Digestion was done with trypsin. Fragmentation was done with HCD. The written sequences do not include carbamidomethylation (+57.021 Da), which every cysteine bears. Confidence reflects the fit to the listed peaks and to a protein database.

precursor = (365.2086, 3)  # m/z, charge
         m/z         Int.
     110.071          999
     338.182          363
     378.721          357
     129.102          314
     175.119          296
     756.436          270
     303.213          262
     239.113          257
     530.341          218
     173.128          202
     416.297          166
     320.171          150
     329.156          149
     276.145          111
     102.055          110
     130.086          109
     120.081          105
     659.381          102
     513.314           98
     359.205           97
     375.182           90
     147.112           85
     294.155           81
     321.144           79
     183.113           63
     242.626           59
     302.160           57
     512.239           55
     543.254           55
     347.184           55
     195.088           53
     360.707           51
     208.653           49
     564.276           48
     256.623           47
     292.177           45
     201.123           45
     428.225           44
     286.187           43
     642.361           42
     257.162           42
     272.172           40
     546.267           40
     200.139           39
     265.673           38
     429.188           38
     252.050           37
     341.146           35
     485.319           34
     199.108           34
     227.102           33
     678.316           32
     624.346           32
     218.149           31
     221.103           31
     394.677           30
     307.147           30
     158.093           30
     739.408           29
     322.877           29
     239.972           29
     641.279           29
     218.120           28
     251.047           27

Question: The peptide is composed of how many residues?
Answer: 9 residues long.

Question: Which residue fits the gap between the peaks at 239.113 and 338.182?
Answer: The two peaks differ by 99.069; this matches valine (V), residue mass 99.068.

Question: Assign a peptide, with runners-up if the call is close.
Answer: HTVPENIKR 0.99

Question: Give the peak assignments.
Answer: 175.12 = y1, 303.21 = y2, 416.30 = y3, 208.65 = y3++, 530.34 = y4, 265.67 = y4++, 659.38 = y5, 756.44 = y6, 378.72 = y6++, 239.11 = b2, 338.18 = b3, 218.12 = b4++, 564.28 = b5, 678.32 = b6, 158.09 = y1-NH3, 286.19 = y2-NH3, 200.14 = y3-NH3++, 513.31 = y4-NH3, 257.16 = y4-NH3++, 642.36 = y5-NH3, 739.41 = y6-NH3, 221.10 = b2-H2O, 320.17 = b3-H2O, 546.27 = b5-H2O, 359.21 = precursor-H2O+++, 173.13 = internal TV-CO, 183.11 = internal TV-H2O, 199.11 = internal PE-CO, 201.12 = internal TV, 227.10 = internal PE, 341.15 = internal PEN, 102.06 = imm E, 110.07 = imm H